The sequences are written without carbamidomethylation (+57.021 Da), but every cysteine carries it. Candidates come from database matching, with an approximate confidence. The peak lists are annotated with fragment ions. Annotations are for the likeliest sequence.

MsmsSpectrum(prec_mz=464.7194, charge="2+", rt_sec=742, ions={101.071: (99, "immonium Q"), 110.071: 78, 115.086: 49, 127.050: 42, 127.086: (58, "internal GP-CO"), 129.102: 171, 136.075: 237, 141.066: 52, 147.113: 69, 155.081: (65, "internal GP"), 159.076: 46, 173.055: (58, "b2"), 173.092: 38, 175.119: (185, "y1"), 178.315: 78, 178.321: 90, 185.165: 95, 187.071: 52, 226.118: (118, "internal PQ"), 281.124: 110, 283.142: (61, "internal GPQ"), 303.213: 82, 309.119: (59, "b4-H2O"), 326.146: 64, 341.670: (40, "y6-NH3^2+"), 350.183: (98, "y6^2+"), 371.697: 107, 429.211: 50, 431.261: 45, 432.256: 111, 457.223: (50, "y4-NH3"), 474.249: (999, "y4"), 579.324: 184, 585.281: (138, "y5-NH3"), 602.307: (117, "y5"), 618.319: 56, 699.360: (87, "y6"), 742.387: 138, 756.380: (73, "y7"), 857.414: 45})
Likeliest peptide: GDGPQPAMR - very high
PTMs: none; Monoisotopic mass: 927.4233 Da; Precursor mass error: +1.1 ppm; Bond coverage: 5 of 8; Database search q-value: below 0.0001; Measured neutral mass: 927.424 Da

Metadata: The sample: organism: Homo sapiens; method: Orbitrap Fusion Lumos, trypsin digest, EThcD. Protein digestion was performed with trypsin. Peptides were fragmented with HCD.